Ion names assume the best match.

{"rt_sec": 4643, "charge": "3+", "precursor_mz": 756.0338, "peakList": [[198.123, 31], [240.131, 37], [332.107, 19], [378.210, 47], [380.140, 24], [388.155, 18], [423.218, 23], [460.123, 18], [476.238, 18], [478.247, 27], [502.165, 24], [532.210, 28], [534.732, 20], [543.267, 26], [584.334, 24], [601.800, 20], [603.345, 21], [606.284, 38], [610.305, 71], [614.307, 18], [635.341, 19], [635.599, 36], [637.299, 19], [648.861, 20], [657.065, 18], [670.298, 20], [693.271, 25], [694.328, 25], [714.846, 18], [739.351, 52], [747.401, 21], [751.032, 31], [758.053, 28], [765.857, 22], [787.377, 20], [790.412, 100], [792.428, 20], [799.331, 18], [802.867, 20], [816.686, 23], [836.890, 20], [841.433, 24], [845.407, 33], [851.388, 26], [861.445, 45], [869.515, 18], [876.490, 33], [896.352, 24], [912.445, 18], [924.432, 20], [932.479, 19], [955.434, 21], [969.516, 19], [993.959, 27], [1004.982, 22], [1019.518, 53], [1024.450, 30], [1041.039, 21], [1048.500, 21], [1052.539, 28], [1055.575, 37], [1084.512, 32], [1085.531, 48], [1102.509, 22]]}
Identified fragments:
y5: 606.28
y7: 790.41
y8: 861.45
y9: 932.48
y10: 1019.52
y19++: 1004.98
b10: 1084.51
b2-H2O: 240.13
b13-H2O++: 694.33
b15-NH3++: 765.86
Candidates, best first: {"EKPGPLDFEAYSAAALQEAMK": "probable"}
Modified residues: none | Formula: C101H156N24O33S | Precursor mass error: -8.4 ppm | Bond coverage: 7 of 20 | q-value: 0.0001 | Protein match: F-BAR domain only protein 1 (FCHO1, O14526) | Precursor neutral mass: 2265.080 Da | Residues whose order the peaks leave open: E1-K2, P3-A10, A15-L16, Q17-K21

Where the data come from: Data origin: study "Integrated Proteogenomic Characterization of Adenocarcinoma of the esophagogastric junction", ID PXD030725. Species of origin: Homo sapiens. Proteomic and phosphoproteomic profiling of esophagogastric junction adenocarcinoma tumors and paired normal adjacent tissues from patients. The design supports tumor versus normal adjacent tissue comparisons and comparison of proteomic subtypes among tumors. Recorded for this sample: material: esophagogastric junction tissue. Protease: trypsin. Spectrometer: autoflex.